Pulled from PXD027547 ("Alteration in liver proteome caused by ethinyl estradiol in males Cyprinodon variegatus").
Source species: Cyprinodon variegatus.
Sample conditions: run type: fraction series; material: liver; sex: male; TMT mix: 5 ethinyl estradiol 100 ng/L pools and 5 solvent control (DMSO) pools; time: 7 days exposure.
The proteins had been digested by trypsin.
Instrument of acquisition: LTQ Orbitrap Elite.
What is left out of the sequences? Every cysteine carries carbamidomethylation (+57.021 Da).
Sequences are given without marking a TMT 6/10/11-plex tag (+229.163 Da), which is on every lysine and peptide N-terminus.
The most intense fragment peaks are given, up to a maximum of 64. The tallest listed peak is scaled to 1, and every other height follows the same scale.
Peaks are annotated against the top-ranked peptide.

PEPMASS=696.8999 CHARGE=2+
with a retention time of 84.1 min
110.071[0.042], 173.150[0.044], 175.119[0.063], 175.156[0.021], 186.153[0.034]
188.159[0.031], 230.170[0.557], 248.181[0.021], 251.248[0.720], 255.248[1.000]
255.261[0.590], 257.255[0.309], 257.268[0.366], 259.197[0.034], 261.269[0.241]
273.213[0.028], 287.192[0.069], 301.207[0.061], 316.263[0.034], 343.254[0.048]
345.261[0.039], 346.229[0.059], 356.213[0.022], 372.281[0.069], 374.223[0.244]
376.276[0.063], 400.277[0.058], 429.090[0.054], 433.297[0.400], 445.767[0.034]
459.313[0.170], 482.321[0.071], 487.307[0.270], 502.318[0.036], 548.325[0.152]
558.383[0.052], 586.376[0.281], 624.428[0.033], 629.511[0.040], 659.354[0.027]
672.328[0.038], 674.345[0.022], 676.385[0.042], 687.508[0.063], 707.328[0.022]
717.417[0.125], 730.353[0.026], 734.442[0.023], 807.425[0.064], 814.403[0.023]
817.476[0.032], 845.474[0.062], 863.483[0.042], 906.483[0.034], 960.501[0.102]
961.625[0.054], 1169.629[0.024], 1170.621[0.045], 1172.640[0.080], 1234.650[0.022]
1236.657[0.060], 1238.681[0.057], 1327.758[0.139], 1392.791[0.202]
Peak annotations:
| m/z | ion |
|---|---|
| 230.170 | intact tag |
| 259.197 | a1+ |
| 287.192 | b1+ |
| 346.229 | a2+ |
| 356.213 | b2-H2O+ |
| 374.223 | b2+ |
| 376.276 | y1+ |
| 433.297 | y2+ |
| 459.313 | a3+ |
| 487.307 | b3+ |
| 548.325 | y3+ |
| 558.383 | a4+ |
| 586.376 | b4+ |
| 659.354 | y4-NH3+ |
| 676.385 | y4+ |
| 717.417 | b5+ |
| 807.425 | y5+ |
| 817.476 | a6+ |
| 845.474 | b6+ |
| 906.483 | y6+ |
| 960.501 | b7+ |
| 1392.791 | p+ |
Suggested sequence: GSIVMQN(+0.98)GK
Conf.: almost certain
Also possible: none
Modifications: deamidation on N7; Formula: C54[13C]8H107N13[15N]2O18S; Monoisotopic mass: 1391.7848 Da; Precursor error: +0.3 ppm; Explained intensity: 39%; Protein match: NAD(P) transhydrogenase, mitochondrial (A0A3Q2D1J0); Precursor neutral mass: 1391.785 Da; Order taken from the database: none